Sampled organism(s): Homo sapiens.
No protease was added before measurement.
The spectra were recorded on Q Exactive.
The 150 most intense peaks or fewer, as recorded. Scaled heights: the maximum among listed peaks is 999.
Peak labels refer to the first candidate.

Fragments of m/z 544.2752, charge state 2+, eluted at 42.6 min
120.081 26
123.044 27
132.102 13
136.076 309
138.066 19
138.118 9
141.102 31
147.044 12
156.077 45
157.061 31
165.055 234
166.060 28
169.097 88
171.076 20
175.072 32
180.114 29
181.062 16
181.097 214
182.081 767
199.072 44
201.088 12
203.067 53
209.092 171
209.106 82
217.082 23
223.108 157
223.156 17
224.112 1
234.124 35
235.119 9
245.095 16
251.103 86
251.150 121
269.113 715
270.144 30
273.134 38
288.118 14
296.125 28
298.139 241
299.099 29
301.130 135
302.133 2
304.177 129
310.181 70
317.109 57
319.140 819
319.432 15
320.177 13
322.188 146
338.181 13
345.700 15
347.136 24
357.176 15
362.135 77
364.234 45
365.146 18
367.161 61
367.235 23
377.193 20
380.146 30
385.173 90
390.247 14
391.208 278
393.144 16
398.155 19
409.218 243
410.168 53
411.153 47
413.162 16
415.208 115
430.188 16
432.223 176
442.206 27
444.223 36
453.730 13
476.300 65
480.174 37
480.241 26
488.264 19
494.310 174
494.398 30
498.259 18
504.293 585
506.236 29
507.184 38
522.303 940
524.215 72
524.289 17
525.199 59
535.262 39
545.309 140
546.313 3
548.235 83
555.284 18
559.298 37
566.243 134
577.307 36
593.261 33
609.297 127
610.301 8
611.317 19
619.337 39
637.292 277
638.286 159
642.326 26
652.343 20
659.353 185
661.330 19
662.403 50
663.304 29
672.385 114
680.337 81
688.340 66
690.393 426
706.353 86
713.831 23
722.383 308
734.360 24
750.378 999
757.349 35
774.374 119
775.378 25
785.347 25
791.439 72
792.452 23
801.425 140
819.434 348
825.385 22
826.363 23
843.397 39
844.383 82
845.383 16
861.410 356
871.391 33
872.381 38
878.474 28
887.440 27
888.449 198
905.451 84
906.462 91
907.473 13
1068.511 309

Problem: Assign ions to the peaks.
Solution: 182.081 = y1 | 269.113 = y2 | 398.155 = y3 | 566.243 = y5 | 209.106 = b2 | 322.188 = b3 | 409.218 = b4 | 522.303 = b5 | 310.181 = b6++ | 690.393 = b7 | 345.700 = b7++ | 819.434 = b8 | 906.462 = b9 | 453.730 = b9++ | 251.103 = y2-H2O | 380.146 = y3-H2O | 548.235 = y5-H2O | 304.177 = b3-H2O | 391.208 = b4-H2O | 504.293 = b5-H2O | 672.385 = b7-H2O | 801.425 = b8-H2O | 888.449 = b9-H2O | 494.310 = a5 | 791.439 = a8 | 878.474 = a9 | 535.262 = p-H2O++ | 141.102 = int(PA-CO) | 169.097 = int(PA) | 199.072 = int(ES-H2O) | 201.088 = int(AE) | 217.082 = int(ES) | 288.118 = int(AES) | 298.139 = int(PAE) | 385.173 = int(PAES) | 136.076 = imm. Y | 907.473 = b9 isotope

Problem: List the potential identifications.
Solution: HALSLPAESY
Confidence: confident
Runners-up: none

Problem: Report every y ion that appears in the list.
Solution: y1, y2, y3 and y5.

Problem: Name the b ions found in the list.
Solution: b2, b3, b4, b5, b6, b7, b8 and b9.

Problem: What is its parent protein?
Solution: Protein PBDC1 (PBDC1, Q9BVG4), residues 20 to 29.